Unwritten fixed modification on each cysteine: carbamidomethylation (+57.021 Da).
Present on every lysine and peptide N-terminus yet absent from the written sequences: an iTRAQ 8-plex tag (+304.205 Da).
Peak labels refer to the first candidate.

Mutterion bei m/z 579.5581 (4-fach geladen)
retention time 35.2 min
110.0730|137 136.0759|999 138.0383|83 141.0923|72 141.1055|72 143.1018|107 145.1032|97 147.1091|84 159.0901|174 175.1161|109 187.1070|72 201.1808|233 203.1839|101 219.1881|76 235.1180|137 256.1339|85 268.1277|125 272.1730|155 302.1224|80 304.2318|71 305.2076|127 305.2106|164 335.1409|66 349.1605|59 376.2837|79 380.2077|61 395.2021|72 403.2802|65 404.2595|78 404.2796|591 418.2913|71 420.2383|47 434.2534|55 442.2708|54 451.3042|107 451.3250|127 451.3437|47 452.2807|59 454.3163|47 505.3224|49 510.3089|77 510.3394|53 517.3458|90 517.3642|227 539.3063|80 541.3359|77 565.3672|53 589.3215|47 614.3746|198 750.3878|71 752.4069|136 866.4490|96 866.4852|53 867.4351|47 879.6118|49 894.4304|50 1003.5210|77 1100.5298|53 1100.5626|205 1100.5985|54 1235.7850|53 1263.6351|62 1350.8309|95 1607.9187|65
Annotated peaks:
175.1161 y1
272.1730 y2
752.4069 y6
866.4490 y7
1003.5210 y8
1100.5626 y9
1263.6351 y10
404.2796 b1
517.3642 b2
376.2837 a1
187.1070 SV internal
235.1180 PH internal
349.1605 PHN internal
110.0730 imm. H
136.0759 imm. Y
305.2106 cleaved tag
ID: VLYSSVVYPHNYGFIPR
ID confidence: 99%
PTMs: only the fixed ones
Chemical formula: C104[13C]7H163N26[15N]O27
Intensity explained: 46%
Measured neutral mass: 2314.203 Da
Residues whose order the peaks leave open: Y3-V7, Y12-I15

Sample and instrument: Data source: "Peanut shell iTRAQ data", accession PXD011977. Species sampled: Arachis hypogaea. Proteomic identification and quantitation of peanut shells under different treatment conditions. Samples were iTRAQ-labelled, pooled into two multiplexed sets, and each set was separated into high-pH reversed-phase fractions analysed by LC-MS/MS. Conditions of this sample: run type: fraction series; material: shell; extract: high-pH reversed-phase peptide fraction; itraq channels: mixed treatment conditions. The peptides come from proteins digested with trypsin. Data were collected on TripleTOF 5600.